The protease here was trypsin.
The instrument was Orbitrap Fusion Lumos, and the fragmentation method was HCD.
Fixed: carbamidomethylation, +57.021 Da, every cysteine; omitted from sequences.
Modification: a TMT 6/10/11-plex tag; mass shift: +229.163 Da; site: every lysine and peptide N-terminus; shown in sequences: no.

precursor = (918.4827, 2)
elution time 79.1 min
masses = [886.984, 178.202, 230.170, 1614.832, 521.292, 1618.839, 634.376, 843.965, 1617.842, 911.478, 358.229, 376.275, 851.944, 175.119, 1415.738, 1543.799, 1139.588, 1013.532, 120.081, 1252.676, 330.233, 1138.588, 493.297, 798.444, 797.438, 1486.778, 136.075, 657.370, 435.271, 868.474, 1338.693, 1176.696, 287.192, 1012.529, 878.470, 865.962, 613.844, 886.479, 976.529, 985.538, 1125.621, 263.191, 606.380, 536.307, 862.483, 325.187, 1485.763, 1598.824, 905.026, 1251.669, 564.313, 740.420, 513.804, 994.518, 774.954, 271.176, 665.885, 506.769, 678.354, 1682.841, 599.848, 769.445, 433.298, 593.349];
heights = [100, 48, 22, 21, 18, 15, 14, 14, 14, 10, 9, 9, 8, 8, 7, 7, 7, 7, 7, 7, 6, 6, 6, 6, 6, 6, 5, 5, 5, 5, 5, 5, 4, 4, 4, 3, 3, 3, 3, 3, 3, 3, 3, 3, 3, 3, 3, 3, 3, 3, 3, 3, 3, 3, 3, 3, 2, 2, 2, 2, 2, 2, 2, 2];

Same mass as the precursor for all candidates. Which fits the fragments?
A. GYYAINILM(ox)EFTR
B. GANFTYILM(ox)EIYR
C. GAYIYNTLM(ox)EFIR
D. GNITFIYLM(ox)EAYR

It is C, GAYIYNTLM(ox)EFIR.

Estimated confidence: very strong, 99%
Fragment matches: 230.170 intact tag, 521.292 b3, 634.376 b4, 911.478 b6, 358.229 b2, 175.119 y1, 1139.588 y9-CH4SO isotope, 120.081 immonium F, 330.233 a2, 1138.588 y9-CH4SO, 493.297 a3, 798.444 b5 isotope, 797.438 b5, 136.075 immonium Y, 435.271 y3, 287.192 b1, 1012.529 b7, 886.479 p-CH4SO^2, 1125.621 b8, 606.380 a4, 1485.763 y12-CH4SO, 1251.669 y10-CH4SO, 564.313 y4, 994.518 b7-H2O, 271.176 y2-NH3, 769.445 a5